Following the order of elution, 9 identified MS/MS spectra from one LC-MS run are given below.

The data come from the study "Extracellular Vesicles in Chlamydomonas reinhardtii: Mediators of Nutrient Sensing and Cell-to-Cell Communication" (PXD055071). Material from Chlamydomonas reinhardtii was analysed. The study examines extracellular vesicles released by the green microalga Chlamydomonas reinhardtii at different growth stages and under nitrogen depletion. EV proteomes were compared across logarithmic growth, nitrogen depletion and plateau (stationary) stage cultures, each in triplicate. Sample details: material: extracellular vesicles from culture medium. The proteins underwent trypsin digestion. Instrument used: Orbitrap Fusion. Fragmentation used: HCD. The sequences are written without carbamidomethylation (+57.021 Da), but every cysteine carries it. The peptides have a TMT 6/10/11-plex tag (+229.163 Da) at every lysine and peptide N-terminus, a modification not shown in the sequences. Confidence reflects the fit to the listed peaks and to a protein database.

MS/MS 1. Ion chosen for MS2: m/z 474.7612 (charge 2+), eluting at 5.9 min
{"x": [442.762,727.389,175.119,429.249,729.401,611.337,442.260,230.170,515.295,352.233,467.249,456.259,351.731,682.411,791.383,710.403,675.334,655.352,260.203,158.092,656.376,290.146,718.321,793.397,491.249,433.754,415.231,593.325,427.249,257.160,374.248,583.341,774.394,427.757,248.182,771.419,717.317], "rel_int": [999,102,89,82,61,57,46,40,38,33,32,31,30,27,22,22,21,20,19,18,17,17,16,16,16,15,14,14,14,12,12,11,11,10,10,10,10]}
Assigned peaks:
y1 +R: 175.12
y5: 515.30
b3 +GM[Oxidation]G: 491.25
b5 +PS: 675.33
y1-NH3: 158.09
y2-NH3: 257.16
b3-CH4SO: 427.25
b5-CH4SO: 611.34
b6-CH4SO: 710.40
p-CH4SO^2+: 442.76
cleaved tag: 230.17
Peptide candidates:
  GM[Oxidation]GPSVR (prob. 0.90)

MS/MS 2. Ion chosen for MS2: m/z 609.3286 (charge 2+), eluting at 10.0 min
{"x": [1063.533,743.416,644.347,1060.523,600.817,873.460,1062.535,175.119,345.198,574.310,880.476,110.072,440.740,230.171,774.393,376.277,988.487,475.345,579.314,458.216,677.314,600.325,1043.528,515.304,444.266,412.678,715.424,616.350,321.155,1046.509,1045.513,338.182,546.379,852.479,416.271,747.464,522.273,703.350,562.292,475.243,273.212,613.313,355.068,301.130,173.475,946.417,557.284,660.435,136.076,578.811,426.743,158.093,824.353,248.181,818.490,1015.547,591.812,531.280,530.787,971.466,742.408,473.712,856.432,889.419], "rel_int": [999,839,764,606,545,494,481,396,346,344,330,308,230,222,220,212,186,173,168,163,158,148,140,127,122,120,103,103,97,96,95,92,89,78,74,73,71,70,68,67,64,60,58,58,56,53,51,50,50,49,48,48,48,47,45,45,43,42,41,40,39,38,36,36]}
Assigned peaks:
y1 +R: 175.12
y2 +Y: 338.18
y3 +H: 475.24
y4 +V: 574.31
y5 +E: 703.35
y6 +A: 774.39
y7 +V: 873.46
b1 +D: 345.20
b2 +V: 444.27
b3 +A: 515.30
b4 +E: 644.35
b5 +V: 743.42
b6 +H: 880.48
b6^2+: 440.74
b7 +Y: 1043.53
b7^2+: 522.27
y1-NH3: 158.09
y2-NH3: 321.16
y3-NH3: 458.22
y4-NH3: 557.28
y7-NH3: 856.43
a2: 416.27
a4: 616.35
a5: 715.42
a6: 852.48
a7: 1015.55
p-H2O^2+: 600.33
p-NH3^2+: 600.82
int HY: 301.13
imm H: 110.07
imm Y: 136.08
cleaved tag: 230.17
Peptide candidates:
  DVAEVHYR (prob. 0.99)

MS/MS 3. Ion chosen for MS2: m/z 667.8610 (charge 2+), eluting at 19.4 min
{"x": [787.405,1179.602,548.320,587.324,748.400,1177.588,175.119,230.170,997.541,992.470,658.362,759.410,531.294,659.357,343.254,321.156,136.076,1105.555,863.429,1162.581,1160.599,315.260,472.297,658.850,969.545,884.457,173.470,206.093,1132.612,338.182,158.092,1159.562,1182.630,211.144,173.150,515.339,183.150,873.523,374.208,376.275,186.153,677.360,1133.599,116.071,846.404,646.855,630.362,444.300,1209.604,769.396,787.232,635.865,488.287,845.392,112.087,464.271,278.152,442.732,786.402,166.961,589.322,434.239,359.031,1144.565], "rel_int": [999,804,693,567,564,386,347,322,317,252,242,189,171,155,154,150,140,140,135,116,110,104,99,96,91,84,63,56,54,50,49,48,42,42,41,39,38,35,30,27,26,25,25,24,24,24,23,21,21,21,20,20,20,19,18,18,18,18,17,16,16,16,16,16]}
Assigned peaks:
y1 +R: 175.12
y2 +Y: 338.18
y4 +PL: 548.32
y5 +E: 677.36
y6 +A: 748.40
y7 +D: 863.43
y8 +E: 992.47
b1 +L: 343.25
b2 +E: 472.30
b3 +D: 587.32
b4 +A: 658.36
b5 +E: 787.41
b6 +P: 884.46
b7 +L: 997.54
b8 +Y: 1160.60
y1-NH3: 158.09
y2-NH3: 321.16
y3-NH3: 434.24
y4-NH3: 531.29
y7-NH3: 846.40
b5-H2O: 769.40
a1: 315.26
a2: 444.30
a5: 759.41
a7: 969.55
a8: 1132.61
p-H2O^2+: 658.85
int PL-CO: 183.15
int PL: 211.14
int PLY: 374.21
imm R-NH3: 112.09
imm Y: 136.08
cleaved tag: 230.17
Peptide candidates:
  LEDAEPLYR (prob. 0.99)

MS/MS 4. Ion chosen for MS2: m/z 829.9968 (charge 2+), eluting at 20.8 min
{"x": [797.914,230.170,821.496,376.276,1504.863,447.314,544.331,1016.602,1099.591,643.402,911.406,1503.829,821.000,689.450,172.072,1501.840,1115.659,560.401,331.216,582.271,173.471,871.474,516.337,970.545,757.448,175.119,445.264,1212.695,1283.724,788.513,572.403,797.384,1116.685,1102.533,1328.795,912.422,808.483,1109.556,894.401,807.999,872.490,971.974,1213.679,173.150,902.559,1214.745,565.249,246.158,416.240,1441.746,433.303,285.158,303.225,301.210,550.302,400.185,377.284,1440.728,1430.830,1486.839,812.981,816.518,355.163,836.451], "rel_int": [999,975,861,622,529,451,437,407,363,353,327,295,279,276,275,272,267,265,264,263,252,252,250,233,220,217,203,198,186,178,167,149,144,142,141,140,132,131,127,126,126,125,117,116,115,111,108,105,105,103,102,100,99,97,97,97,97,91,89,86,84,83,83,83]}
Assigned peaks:
y1 +K: 376.28
y2 +A: 447.31
y3 +I: 560.40
y4 +E: 689.45
y5 +V: 788.51
y6 +N: 902.56
y7 +N: 1016.60
y8 +V: 1115.66
y9 +V: 1214.75
y10 +N: 1328.80
b1 +T: 331.22
b2 +N: 445.26
b3 +V: 544.33
b4 +V: 643.40
b5 +N: 757.45
b6 +N: 871.47
b7 +V: 970.55
b8 +E: 1099.59
b9 +I: 1212.70
b10 +A: 1283.72
a1: 303.23
a3: 516.34
p-H2O^2+: 821.00
p-NH3^2+: 821.50
cleaved tag: 230.17
Peptide candidates:
  TNVVNNVEIAK (prob. 0.99)

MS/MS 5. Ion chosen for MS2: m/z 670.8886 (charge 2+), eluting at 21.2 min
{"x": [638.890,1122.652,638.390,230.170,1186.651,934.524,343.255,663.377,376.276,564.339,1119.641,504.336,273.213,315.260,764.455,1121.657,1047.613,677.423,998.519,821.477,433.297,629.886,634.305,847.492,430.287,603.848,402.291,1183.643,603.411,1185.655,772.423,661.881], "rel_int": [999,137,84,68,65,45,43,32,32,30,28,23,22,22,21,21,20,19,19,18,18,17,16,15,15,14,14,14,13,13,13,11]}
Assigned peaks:
y1 +K: 376.28
y3 +GM: 564.34
y4 +L: 677.42
y5 +S: 764.46
y7 +SM[Oxidation]: 998.52
b1 +L: 343.26
b2 +S: 430.29
y6-CH4SO: 847.49
y7-CH4SO: 934.52
a1: 315.26
a2: 402.29
p-CH4SO^2+: 638.89
p-H2O^2+: 661.88
cleaved tag: 230.17
Peptide candidates:
  LSM[Oxidation]SLGMK (prob. 0.90)

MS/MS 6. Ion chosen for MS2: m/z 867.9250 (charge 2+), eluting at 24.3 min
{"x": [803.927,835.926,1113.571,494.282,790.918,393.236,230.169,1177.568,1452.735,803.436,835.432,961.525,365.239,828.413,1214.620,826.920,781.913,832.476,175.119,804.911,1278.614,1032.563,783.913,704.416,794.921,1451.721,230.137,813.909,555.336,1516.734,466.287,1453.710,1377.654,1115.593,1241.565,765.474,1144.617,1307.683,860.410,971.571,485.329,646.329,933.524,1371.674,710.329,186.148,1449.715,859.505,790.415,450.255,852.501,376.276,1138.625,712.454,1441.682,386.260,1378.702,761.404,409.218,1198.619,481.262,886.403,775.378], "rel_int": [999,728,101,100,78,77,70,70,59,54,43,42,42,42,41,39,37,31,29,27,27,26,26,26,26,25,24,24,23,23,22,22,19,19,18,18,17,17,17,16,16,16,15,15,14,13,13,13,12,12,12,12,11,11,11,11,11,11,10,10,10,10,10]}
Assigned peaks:
y1 +R: 175.12
y3 +YA: 409.22
y10: 1241.57
b1 +Y: 393.24
b2 +T: 494.28
b4 +PL: 704.42
b5 +Q: 832.48
b6 +E: 961.53
b7 +A: 1032.56
y6-CH4SO: 710.33
y10-CH4SO: 1177.57
y11-CH4SO: 1278.61
b8-CH4SO: 1115.59
a1: 365.24
a2: 466.29
a6: 933.52
p-CH4SO^2+: 835.93
cleaved tag: 230.17
Peptide candidates:
  YTPLQEAM[Oxidation]M[Oxidation]YAR (prob. 0.90)

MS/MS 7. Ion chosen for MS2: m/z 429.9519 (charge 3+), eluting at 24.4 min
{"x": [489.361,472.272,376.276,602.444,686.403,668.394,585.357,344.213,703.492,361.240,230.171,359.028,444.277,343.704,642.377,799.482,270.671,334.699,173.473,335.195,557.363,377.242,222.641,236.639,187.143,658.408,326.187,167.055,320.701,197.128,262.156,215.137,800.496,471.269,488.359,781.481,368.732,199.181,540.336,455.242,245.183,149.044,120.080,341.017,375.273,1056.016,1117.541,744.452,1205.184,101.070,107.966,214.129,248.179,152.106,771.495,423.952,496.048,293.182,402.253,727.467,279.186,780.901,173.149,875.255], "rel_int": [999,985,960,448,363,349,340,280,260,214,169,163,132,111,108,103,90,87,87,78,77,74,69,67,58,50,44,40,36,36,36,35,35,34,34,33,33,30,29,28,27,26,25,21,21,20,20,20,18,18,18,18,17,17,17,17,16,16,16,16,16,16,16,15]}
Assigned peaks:
y1 +K: 376.28
y2 +L: 489.36
y2^2+: 245.18
y3 +L: 602.44
y4 +T: 703.49
b1 +N: 344.21
b2 +Q: 472.27
b3 +L: 585.36
b4 +T: 686.40
b5 +L: 799.48
b2-NH3: 455.24
b4-H2O: 668.39
b5-H2O: 781.48
a2: 444.28
a3: 557.36
a4: 658.41
a5: 771.50
p-H2O^3+: 423.95
int LT-CO: 187.14
int LT-H2O: 197.13
int LT: 215.14
imm Q: 101.07
cleaved tag: 230.17
Peptide candidates:
  NQLTLLK (prob. 0.95)

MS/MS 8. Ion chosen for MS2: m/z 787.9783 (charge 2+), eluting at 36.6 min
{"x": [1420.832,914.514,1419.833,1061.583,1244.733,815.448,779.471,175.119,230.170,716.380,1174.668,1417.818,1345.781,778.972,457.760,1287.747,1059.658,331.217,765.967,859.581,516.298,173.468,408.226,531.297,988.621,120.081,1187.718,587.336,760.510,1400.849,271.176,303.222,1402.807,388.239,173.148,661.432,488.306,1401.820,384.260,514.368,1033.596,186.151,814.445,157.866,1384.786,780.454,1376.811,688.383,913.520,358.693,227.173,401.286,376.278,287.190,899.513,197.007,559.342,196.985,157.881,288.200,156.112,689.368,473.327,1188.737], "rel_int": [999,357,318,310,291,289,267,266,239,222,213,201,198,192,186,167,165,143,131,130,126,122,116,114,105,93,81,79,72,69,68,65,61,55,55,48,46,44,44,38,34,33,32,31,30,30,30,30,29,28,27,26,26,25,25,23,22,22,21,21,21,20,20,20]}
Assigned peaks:
y1 +R: 175.12
y2 +L: 288.20
y3 +L: 401.29
y4 +L: 514.37
y5 +F: 661.43
y6 +V: 760.51
y7 +V: 859.58
y8 +E: 988.62
y9 +A: 1059.66
y10 +Q: 1187.72
y11 +G: 1244.73
b1 +T: 331.22
b2 +G: 388.24
b3 +Q: 516.30
b4 +A: 587.34
b5 +E: 716.38
b6 +V: 815.45
b7 +V: 914.51
b8 +F: 1061.58
b9 +L: 1174.67
b10 +L: 1287.75
b11 +L: 1400.85
y2-NH3: 271.18
y3-NH3: 384.26
a1: 303.22
a3: 488.31
a4: 559.34
a5: 688.38
p-H2O^2+: 778.97
p-NH3^2+: 779.47
int LL: 227.17
imm F: 120.08
cleaved tag: 230.17
Peptide candidates:
  TGQAEVVFLLLR (prob. 0.99)

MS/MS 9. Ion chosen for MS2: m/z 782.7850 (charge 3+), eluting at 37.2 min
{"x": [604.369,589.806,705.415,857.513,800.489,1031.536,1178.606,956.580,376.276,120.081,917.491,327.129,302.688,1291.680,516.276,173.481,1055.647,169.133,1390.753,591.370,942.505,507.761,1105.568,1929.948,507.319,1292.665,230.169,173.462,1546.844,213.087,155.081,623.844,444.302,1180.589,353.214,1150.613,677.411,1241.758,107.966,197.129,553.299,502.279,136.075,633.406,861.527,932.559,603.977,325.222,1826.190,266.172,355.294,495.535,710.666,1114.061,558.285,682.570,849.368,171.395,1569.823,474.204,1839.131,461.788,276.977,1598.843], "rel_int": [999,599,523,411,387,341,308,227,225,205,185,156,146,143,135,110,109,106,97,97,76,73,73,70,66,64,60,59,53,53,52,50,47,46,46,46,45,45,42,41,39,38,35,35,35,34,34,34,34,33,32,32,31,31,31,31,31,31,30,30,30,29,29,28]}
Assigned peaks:
y1 +K: 376.28
y2 +M: 507.32
y3 +P: 604.37
y3^2+: 302.69
y5 +PV: 800.49
y6 +G: 857.51
y7 +V: 956.58
y8 +V: 1055.65
b2 +TI: 444.30
b3 +F: 591.37
b4 +N: 705.42
b6 +PD: 917.49
b7 +N: 1031.54
b8 +F: 1178.61
b9 +I: 1291.68
b10 +V: 1390.75
b12 +VG: 1546.84
a8: 1150.61
int GP: 155.08
int PV-CO: 169.13
int PV: 197.13
int PD: 213.09
int NPD: 327.13
imm F: 120.08
cleaved tag: 230.17
Peptide candidates:
  TIFNPDNFIVVGPVPMK (prob. 0.99)